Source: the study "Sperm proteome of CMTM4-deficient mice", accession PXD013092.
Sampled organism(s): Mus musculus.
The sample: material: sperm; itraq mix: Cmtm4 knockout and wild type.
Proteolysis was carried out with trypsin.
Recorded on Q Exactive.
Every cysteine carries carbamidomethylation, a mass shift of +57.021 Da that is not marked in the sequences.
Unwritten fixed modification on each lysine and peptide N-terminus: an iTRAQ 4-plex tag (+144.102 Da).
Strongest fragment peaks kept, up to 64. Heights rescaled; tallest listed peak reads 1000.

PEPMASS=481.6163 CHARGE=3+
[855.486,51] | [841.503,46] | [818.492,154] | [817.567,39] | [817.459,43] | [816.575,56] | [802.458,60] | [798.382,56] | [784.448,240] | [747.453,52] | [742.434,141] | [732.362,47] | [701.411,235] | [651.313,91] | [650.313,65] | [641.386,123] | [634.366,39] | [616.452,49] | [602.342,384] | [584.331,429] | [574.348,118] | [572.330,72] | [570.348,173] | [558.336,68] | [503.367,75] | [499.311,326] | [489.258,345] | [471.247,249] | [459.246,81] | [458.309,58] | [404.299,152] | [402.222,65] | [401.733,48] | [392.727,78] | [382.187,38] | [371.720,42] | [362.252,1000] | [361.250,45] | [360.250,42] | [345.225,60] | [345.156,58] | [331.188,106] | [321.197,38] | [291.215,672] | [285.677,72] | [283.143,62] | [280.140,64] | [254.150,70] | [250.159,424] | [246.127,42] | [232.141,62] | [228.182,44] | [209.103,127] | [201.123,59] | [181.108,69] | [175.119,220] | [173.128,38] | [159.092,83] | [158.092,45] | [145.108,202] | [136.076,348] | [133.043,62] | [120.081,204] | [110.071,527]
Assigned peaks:
ion	m/z
y1+ +K	291.215
y2+ +A	362.252
y3+ +H	499.311
y3++	250.159
y4+ +A	570.348
y4++	285.677
y5+ +A	641.386
y5++	321.197
y6+ +T	742.434
y6++	371.720
y7+ +V	841.503
b1+ +W	331.188
b2+ +A	402.222
b3+ +S	489.258
b4+ +L	602.342
b5+ +V	701.411
b6+ +T	802.458
y2-NH3+	345.225
b3-H2O+	471.247
b4-H2O+	584.331
b6-H2O+	784.448
b7-H2O+	855.486
a4+	574.348
int SL-CO	173.128
int AH-CO	181.108
int SL	201.123
int AH	209.103
int AAH	280.140
imm(H)	110.071
imm(W)	159.092
intact tag	145.108
Candidate: WASLVTAAHAK
Probability correct: 99%
Alternative assignments: none
Modifications: only the fixed ones
Monoisotopic mass: 1441.8285 Da
Precursor mass error: -1.0 ppm
Source protein: Unconventional myosin-VIIb (Myo7b, Q99MZ6)
Residues: 1366-1376
Taxon: Mus musculus
Precursor neutral mass: 1441.827 Da